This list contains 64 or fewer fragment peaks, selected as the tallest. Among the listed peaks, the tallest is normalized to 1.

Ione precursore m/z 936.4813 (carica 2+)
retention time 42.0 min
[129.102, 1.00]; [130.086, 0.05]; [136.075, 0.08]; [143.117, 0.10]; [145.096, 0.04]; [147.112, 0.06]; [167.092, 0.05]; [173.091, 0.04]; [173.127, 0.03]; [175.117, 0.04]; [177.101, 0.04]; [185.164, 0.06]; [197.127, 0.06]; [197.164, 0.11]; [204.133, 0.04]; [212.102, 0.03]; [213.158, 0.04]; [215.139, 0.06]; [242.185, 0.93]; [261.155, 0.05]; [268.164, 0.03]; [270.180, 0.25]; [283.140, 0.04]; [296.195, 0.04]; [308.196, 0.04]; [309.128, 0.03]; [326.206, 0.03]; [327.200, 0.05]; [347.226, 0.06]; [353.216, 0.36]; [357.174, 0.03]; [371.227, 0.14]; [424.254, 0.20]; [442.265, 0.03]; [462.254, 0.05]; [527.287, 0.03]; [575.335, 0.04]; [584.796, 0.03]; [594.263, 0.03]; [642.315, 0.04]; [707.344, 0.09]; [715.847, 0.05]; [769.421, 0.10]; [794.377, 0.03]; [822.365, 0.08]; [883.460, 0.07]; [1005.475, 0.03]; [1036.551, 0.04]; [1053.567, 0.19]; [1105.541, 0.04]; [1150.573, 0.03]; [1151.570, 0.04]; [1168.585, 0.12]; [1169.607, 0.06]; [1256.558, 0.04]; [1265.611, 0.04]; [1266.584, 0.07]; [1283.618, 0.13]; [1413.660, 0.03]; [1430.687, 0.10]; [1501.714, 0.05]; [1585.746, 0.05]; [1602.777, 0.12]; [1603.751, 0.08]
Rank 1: [Carbamidomethyl]-VITAFNDDLNHLDSLK (70%) / anything else (30%)
Measured neutral mass: 1870.948 Da
Annotated peaks: a(1) 129.102 | y(1)-NH3 130.086 | internal TA-CO 145.096 | y(1) 147.112 | internal TA 173.091 | internal IT-H2O 197.127 | internal IT 215.139 | a(2) 242.185 | b(2) 270.180 | y(3) 347.226 | b(3)-H2O 353.216 | b(3) 371.227 | b(4)-H2O 424.254 | b(4) 442.265 | y(4) 462.254 | y(5) 575.335 | y(11)^2 642.315 | y(12)^2 715.847 | y(10)-H2O 1151.570 | y(11)-H2O 1265.611 | y(11)-NH3 1266.584 | y(11) 1283.618 | y(12)-NH3 1413.660 | y(12) 1430.687 | y(13) 1501.714 | y(14)-NH3 1585.746 | y(14) 1602.777

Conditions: Sample details: genotype: wild type. Proteolytic enzyme: trypsin. Tandem mass spectra were obtained by HCD.